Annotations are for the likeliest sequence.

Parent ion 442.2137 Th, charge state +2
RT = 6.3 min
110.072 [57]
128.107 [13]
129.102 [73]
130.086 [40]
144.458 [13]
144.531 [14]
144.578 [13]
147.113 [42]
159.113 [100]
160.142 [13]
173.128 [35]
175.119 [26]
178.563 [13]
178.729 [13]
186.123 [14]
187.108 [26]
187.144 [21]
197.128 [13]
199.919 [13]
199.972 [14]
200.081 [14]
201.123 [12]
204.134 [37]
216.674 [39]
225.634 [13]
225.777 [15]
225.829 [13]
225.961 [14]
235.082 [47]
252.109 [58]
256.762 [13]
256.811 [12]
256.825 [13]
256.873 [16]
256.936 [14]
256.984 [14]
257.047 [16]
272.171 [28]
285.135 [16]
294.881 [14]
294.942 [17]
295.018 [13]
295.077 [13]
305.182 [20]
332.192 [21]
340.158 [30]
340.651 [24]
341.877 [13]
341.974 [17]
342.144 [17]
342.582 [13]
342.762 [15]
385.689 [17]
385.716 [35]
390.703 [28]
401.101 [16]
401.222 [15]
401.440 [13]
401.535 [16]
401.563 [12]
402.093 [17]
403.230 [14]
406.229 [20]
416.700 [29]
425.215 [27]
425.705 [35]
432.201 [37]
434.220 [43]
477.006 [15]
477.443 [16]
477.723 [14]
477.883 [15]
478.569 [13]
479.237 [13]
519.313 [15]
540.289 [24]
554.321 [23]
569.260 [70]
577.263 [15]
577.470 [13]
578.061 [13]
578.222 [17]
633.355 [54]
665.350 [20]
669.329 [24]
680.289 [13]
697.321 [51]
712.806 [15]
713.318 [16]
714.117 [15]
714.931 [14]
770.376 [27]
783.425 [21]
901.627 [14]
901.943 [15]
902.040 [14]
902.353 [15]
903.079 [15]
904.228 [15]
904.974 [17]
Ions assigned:
m/z 175.12: y1
m/z 272.17: y2
m/z 432.20: y3
m/z 569.26: y4
m/z 285.14: y4^2
m/z 697.32: y5
m/z 187.11: b2
m/z 680.29: y5-NH3
m/z 340.65: y5-NH3^2
m/z 434.22: b4-H2O
m/z 159.11: a2
m/z 110.07: imm H
Likeliest peptide: SVQHC(+57.02)PR, 98%
PTMs: carbamidomethylation on C5
Elemental formula: C35H58N14O11S
Monoisotopic mass: 882.4130 Da
Error: -0.2 ppm
Intensity explained: 22%
Cleavages seen: 5 of 6
From protein: Pre-mrna splicing factor prp1 (A0A0F7SP23)
Protein positions: 579-585
Neutral mass: 882.413 Da
Likely co-fragmented peptide: NHNLTTGK, charge 2, m/z 442.73; its peaks: y1 147.11, y2 204.13, b2 252.11, y3 305.18, y4 406.23, b4 479.24, y5 519.31, y6 633.36

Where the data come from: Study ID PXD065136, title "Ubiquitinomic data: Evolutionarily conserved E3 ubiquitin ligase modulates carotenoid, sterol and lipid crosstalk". The sample was sourced from Phaffia rhodozyma. The sample: strain: CBS 6938; material: cells; time: 12 h culture; extract: K-ε-GG ubiquitin remnant peptide enrichment. Digestion was done with trypsin. MS instrument: Q Exactive HF-X | fragmentation: HCD.